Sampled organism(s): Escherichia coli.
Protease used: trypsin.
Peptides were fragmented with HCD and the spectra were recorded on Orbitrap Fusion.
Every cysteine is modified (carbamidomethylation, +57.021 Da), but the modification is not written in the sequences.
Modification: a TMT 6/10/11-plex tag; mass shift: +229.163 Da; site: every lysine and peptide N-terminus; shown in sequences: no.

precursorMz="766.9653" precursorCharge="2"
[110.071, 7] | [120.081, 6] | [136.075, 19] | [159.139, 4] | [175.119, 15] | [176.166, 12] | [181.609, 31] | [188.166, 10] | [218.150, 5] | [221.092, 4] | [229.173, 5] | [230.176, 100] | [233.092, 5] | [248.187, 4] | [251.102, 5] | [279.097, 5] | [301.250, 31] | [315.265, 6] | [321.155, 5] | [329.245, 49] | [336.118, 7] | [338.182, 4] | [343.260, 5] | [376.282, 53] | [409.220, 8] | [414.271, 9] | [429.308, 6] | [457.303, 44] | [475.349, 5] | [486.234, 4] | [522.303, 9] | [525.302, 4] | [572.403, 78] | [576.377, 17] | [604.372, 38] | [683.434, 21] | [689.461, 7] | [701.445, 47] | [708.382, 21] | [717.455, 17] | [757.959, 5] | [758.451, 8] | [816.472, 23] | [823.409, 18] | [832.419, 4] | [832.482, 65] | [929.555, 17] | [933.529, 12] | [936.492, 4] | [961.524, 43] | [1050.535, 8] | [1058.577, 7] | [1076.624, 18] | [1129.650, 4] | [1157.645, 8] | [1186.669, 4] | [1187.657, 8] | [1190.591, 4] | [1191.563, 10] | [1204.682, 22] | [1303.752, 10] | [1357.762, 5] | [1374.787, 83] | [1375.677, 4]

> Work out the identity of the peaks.
376.282 → y1+
475.349 → y2+
572.403 → y3+
701.445 → y4+
816.472 → y5+
929.555 → y6+
1076.624 → y7+
1204.682 → y8+
329.245 → b1+
457.303 → b2+
604.372 → b3+
717.455 → b4+
832.482 → b5+
961.524 → b6+
1058.577 → b7+
1157.645 → b8+
683.434 → y4-H2O+
1186.669 → y8-H2O+
1187.657 → y8-NH3+
301.250 → a1+
429.308 → a2+
576.377 → a3+
689.461 → a4+
933.529 → a6+
1129.650 → a8+
757.959 → prec-H2O++
758.451 → prec-NH3++
120.081 → immonium F

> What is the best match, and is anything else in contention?
VQFIDEPVK
Confidence in the match: 0.99

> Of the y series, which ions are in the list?
y1, y2, y3, y4, y5, y6, y7 and y8.

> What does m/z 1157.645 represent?
m/z 1157.645 is identified as b8+, representing the first 8 residues (VQFIDEPV), charge 1+.